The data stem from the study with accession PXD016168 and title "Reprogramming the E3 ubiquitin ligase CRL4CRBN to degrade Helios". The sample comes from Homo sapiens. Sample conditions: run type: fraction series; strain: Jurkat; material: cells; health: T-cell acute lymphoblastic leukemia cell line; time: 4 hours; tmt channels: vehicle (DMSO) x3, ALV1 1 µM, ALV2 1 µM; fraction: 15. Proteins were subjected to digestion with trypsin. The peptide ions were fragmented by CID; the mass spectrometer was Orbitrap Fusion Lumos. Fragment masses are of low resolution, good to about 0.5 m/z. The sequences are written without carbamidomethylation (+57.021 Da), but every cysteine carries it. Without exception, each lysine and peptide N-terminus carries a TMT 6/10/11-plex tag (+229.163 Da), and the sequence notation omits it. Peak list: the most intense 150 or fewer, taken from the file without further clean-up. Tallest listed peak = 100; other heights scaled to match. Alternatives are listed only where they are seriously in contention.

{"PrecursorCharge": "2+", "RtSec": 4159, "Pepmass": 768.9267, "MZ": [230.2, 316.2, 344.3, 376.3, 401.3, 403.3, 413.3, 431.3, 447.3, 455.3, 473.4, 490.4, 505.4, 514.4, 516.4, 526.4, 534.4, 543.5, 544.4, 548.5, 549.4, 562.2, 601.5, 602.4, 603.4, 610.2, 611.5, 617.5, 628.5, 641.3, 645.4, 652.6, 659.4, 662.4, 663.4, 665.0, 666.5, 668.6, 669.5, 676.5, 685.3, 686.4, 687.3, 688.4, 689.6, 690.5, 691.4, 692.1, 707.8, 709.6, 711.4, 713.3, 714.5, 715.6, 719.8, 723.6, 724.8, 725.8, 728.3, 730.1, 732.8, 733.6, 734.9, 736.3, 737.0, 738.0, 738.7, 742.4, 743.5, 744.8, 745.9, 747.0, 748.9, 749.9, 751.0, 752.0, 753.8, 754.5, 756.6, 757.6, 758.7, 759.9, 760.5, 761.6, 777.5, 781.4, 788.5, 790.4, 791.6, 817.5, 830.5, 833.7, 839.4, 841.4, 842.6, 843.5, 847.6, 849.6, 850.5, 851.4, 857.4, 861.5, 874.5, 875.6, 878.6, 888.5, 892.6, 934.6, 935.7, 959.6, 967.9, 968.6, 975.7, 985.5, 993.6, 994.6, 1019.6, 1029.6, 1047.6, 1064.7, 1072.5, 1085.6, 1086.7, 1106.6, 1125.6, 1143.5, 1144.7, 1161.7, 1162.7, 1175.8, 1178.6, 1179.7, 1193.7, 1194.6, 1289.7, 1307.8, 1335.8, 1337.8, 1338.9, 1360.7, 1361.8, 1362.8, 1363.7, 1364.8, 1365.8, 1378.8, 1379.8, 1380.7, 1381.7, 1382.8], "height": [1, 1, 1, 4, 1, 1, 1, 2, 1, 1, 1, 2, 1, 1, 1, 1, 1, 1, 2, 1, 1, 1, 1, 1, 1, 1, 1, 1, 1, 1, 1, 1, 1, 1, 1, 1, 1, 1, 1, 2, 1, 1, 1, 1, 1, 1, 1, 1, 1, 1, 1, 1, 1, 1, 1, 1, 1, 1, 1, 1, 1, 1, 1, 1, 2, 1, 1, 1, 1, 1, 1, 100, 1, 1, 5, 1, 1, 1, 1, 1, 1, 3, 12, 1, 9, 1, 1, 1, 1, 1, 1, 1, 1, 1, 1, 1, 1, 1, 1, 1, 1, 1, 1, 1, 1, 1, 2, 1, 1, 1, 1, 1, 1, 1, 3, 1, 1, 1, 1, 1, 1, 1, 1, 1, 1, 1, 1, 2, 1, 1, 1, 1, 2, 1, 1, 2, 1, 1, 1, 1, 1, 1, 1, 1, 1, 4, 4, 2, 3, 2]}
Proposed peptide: NSLTDTWNK (confidence 99%)
Mods: only the fixed ones; Precursor mass error: +2.5 ppm; Explained intensity: 14%; Cleavages seen: 6 of 8; Species: Homo sapiens; Neutral mass: 1535.839 Da; Stretches of unproven order: S2-L3, T6-W7
Explained peaks: 376.3: y1, 490.4: y2, 544.4: b3, 759.9: prec-H2O²⁺, 777.5: y4, 892.6: y5, 993.6: y6, 994.6: y6 13C, 1161.7: b8, 1162.7: b8 13C, 1193.7: y8, 1194.6: y8 13C